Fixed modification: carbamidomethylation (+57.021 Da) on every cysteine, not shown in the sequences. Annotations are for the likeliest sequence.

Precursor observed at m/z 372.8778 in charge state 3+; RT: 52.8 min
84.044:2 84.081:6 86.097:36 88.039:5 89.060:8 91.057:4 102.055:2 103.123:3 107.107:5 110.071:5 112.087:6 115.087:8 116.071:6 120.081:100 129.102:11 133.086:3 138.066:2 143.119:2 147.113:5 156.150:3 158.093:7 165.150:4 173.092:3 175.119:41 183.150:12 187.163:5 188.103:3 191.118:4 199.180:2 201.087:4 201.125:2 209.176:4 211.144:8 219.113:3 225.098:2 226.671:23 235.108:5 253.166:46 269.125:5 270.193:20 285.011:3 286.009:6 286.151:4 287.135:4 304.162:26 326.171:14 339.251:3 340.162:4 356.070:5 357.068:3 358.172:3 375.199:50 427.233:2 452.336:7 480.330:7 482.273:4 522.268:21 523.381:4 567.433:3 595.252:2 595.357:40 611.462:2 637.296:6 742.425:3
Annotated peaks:
immonium E-H2O: 84.044
immonium L/I: 86.097
immonium D: 88.039
immonium E: 102.055
immonium R-NH3: 112.087
immonium F: 120.081
y1-NH3: 158.093
AE-CO internal: 173.092
y1: 175.119
PL-CO internal: 183.150
y3^2: 188.103
FA-CO internal: 191.118
AE internal: 201.087
PL internal: 211.144
FA internal: 219.113
b2-NH3: 253.166
b2: 270.193
y2-H2O: 286.151
y2-NH3: 287.135
y2: 304.162
PLD internal: 326.171
a3: 339.251
y3-NH3: 358.172
y3: 375.199
a4: 452.336
b4: 480.330
RPLD internal: 482.273
y4: 522.268
b5: 595.357
y5: 637.296
b6: 742.425
Peptide matches: {"LRPLDFAER": "secure"}
Mods: none
Molecular formula: C50H81N15O14
Calculated monoisotopic mass: 1115.6087 Da
Error: +2.5 ppm
Matched intensity: 76%
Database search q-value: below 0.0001
Order taken from the database: L1-R2, P3-L4

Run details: Taxon: Toxoplasma gondii RH. Experimental condition: strain: RH; material: tachyzoites (purified from human foreskin fibroblasts); treatment: biotin 160 µM; time: 18 h; medium: D10 medium on human foreskin fibroblasts; extract: streptavidin pull-down of biotinylated proteins, on-bead trypsin digest. Digestion of the proteins employed trypsin. Measurements were performed with Q Exactive as the instrument.